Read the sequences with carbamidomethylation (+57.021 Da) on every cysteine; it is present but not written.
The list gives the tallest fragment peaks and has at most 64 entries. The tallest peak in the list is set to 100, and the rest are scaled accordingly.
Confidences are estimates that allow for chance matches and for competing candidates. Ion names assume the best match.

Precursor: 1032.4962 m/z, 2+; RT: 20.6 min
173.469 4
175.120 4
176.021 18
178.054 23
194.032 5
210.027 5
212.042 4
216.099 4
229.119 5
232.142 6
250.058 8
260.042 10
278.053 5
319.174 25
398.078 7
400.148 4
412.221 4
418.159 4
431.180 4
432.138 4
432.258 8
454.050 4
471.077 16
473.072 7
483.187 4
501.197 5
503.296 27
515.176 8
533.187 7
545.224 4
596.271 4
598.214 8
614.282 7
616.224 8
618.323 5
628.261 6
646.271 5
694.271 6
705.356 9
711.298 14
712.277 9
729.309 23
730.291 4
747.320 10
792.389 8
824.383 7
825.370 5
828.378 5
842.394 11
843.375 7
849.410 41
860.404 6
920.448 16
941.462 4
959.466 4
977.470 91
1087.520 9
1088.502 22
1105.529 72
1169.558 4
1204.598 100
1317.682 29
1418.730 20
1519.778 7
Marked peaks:
mz,ion
175.120,y1
216.099,int. NT
229.119,b2
232.142,y2
319.174,y3
418.159,int. SDNT
431.180,b4
432.138,int. DSDN
432.258,y4
503.296,y5
545.224,b5
618.323,y6
628.261,b6-H2O
646.271,b6
705.356,y7
729.309,b7-H2O
730.291,b7-NH3
747.320,b7
792.389,y8
842.394,b8-H2O
843.375,b8-NH3
849.410,y9
860.404,b8
920.448,y10
941.462,b9-H2O
959.466,b9
977.470,y11
1088.502,y12-NH3
1105.529,y12
1204.598,y13
1317.682,y14
1418.730,y15
1519.778,y16
Assignment: IDSDNTTIVQGAGSSDAISGR (99%)
PTMs: none
Chemical formula: C82H138N26O36
Mass error: +0.6 ppm
Intensity explained: 72%
Cleavages seen: 18 of 20
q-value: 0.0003
Residues the ladder does not order: I1-D2, S3-D4

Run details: The sample material stems from Candidatus Kuenenia stuttgartensis. Sample details: run type: fraction series; strain: CSTR1; material: cell extract; extract: size exclusion fraction F17 (0.5 mL); fraction: F17. The peptides result from digestion with trypsin. Acquisition: HCD on Orbitrap Fusion.